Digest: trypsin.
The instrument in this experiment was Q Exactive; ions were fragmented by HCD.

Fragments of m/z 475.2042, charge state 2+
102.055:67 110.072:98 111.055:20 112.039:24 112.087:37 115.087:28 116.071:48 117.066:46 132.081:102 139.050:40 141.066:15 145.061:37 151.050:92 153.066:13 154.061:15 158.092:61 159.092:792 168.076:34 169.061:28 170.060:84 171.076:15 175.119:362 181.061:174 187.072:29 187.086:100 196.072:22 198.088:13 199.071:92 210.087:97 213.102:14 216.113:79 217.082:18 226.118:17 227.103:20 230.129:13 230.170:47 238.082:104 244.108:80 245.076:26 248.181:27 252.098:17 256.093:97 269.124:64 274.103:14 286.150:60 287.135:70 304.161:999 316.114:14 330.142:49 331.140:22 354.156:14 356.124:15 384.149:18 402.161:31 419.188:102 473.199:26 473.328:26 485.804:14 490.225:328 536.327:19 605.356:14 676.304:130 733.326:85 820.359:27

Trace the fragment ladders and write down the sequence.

The neutral mass is 948.394 Da for the 2+ precursor at m/z 475.2042.

y series, read from the C-terminus, beginning at water plus a proton (19.018):
y1 175.119: +156.101 = R
y2 304.161: +129.042 = E
y3 419.188: +115.027 = D
y4 490.225: +71.037 = A
y5 676.304: +186.079 = W
y6 733.326: +57.022 = G
y7 820.359: +87.033 = S
The last y ion falls 129.04 short of MH+, which corresponds to perhaps E

Starting from a proton (1.007), the b series reads from the N-terminus:
b2 217.082: +216.075 = possibly D + T, or E + S
b3 274.103: +57.021 = G

So far the sequence reads [129.04]SGWADER, with masses in place of the unread parts.

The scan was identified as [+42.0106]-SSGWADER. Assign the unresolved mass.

129.04 = [+42.0106]-S (calculated 129.043)
Peptide mass: 948.394 Da (calculated).

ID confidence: very strong
Explained peaks: 102.055 = a1 | 112.087 = imm R-NH3 | 117.066 = int SG-CO | 145.061 = int SG | 158.092 = y1-NH3 | 159.092 = imm W | 175.119 = y1 | 187.072 = int AD | 199.071 = b2-H2O | 216.113 = int GW-CO | 217.082 = b2 | 244.108 = int GW | 245.076 = int DE | 256.093 = b3-H2O | 274.103 = b3 | 286.150 = y2-H2O | 287.135 = y2-NH3 | 304.161 = y2 | 316.114 = int ADE | 330.142 = y5-NH3^2 | 331.140 = int SGW | 402.161 = y3-NH3 | 419.188 = y3 | 473.199 = y4-NH3 | 490.225 = y4 | 676.304 = y5 | 733.326 = y6 | 820.359 = y7